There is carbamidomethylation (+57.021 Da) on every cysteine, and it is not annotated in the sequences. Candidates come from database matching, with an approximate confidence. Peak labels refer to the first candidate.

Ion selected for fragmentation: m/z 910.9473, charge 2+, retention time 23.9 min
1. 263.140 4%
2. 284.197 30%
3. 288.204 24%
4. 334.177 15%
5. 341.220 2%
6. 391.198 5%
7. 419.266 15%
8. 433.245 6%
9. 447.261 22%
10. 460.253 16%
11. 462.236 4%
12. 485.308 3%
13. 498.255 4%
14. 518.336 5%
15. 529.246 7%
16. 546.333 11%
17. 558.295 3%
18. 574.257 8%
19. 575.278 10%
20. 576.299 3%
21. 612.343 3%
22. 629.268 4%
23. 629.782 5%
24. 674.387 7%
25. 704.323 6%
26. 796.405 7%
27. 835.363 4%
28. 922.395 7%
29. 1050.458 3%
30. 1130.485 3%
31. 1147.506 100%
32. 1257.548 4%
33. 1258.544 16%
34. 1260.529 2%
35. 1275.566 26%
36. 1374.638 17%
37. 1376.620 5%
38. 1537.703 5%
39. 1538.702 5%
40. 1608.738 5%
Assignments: y10 at 1147.506, b3 at 284.197, y11 at 1275.566, y2 at 288.204, b4 at 447.261, y12 at 1374.638, y11-NH3 at 1258.544, y4 at 460.253, internal-VAY at 334.177, a4 at 419.266, b5 at 546.333, y5 at 575.278, y10^2 at 574.257, b6 at 674.387, y8 at 922.395, y6 at 704.323, internal-VAYV at 433.245, internal-YVQ at 391.198, y14 at 1608.738, a5 at 518.336, y13 13C at 1538.702, y13 at 1537.703, y11-H2O at 1257.548, y7 at 835.363, internal-YV at 263.140, internal-AYVQ at 462.236, y9 at 1050.458, y10-NH3 at 1130.485
Best match: LVAYVQPQSMEN[+0.9840]GDLR - 99%
Error: +1.4 ppm; Bonds covered: 12 of 15; From protein: Non-ribosomal peptide synthetase (MXAN_4296, Q1D4F2); Location: 976-991; Measured neutral mass: 1819.880 Da; Residues whose order the peaks leave open: L1-V2, G13-D14, L15-R16

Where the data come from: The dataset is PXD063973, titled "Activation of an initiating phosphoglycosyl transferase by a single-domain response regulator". The sample comes from Myxococcus xanthus DK 1622. The sample: strain: DK1622 background; material: cells. Protease: trypsin. Peptides were fragmented with HCD and the spectra were recorded on Orbitrap Exploris 480.